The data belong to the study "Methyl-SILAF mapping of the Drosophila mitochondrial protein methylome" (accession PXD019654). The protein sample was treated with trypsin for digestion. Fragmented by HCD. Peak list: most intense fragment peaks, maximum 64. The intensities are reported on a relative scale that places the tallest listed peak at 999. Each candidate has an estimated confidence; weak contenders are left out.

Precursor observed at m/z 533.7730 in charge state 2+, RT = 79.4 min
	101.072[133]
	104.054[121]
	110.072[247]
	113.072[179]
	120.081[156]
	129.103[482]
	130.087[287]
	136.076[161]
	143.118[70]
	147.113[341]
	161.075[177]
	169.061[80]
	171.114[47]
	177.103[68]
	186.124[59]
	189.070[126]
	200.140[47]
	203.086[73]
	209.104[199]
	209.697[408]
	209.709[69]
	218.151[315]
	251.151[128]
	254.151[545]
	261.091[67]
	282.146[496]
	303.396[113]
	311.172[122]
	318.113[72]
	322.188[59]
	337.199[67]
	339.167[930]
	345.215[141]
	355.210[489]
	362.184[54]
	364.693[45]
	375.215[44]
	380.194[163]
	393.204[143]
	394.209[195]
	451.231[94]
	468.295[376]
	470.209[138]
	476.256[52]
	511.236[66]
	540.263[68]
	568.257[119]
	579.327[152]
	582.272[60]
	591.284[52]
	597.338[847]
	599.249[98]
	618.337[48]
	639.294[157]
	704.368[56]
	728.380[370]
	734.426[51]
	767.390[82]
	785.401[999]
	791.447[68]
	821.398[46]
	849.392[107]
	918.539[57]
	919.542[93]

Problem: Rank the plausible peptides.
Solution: [Gln->pyro-Glu]-QGIGMELHAK
Probability correct: 0.99

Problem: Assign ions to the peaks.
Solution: immonium Q (101.072) | immonium M (104.054) | immonium H (110.072) | y1-18 (129.103) | y1-17 (130.087) | int GI-28 (143.118) | y1 (147.113) | int GM-28 (161.075) | b2 (169.061) | int GI (171.114) | int GM (189.070) | y2-18 (200.140) | int HA (209.104) | y2 (218.151) | int LH (251.151) | a3 (254.151) | int ME (261.091) | b3 (282.146) | a4 (311.172) | int GME (318.113) | int LHA (322.188) | y3-18 (337.199) | b4 (339.167) | y3 (355.210) | int ELH-18 (362.184) | y6^2 (364.693) | int ELH (380.194) | y7^2 (393.204) | int ELHA (451.231) | y4 (468.295) | b5 (470.209) | int MELH (511.236) | y5-18 (579.327) | y5 (597.338) | b6 (599.249) | y6 (728.380) | y7-18 (767.390) | y7 (785.401) | a8 (821.398) | b8 (849.392)

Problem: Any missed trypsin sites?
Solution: No missed cleavages.

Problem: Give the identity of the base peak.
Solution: m/z 785.401 represents y7, namely the last 7 residues (GMELHAK), charge 1+.